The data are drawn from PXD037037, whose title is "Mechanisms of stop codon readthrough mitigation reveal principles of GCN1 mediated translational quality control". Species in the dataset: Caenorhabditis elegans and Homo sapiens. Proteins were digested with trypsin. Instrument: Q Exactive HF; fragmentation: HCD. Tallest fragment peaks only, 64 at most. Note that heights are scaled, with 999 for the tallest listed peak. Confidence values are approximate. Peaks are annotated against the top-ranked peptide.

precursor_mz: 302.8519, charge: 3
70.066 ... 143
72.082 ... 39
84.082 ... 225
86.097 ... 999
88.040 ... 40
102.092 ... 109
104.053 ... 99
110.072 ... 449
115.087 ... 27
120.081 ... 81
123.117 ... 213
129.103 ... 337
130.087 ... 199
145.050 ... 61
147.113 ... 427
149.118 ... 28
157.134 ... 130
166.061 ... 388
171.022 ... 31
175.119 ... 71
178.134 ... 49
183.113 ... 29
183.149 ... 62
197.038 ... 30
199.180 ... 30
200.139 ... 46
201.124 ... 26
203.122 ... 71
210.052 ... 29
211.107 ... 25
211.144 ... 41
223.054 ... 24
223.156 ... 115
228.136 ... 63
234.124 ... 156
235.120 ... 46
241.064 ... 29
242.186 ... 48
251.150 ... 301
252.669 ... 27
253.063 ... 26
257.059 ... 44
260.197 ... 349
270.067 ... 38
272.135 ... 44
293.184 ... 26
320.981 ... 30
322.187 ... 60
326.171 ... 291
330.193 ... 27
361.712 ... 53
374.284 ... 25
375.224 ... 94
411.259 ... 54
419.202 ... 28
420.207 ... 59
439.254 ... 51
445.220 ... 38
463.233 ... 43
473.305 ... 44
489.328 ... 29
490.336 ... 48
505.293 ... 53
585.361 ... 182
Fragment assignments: {"imm(P)": 70.066, "imm(K-NH3)": 84.082, "imm(L/I)": 86.097, "imm(D)": 88.040, "imm(H)": 110.072, "y1-H2O": 129.103, "y1-NH3": 130.087, "y1": 147.113, "a2": 157.134, "internal-PL-CO": 183.149, "internal-PL": 211.144, "internal-IH-CO": 223.156, "internal-HP": 235.120, "y2-H2O": 242.186, "internal-IH": 251.150, "y2": 260.197, "y5²⁺": 293.184, "b3": 322.187, "internal-PLD": 326.171, "y6²⁺": 361.712, "y3": 375.224, "internal-PLDL": 439.254, "internal-HPLD": 463.233, "y5": 585.361}
Ranked matches:
1. AIHPLDLK: 99%
Molecular formula: C42H71N11O11; Calculated monoisotopic mass: 905.5335 Da; Bond coverage: 5 of 7; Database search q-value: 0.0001; From protein: Asparagine synthetase [glutamine-hydrolyzing] (asns-2, Q21463); Position in protein: 205-212; Organism: Caenorhabditis elegans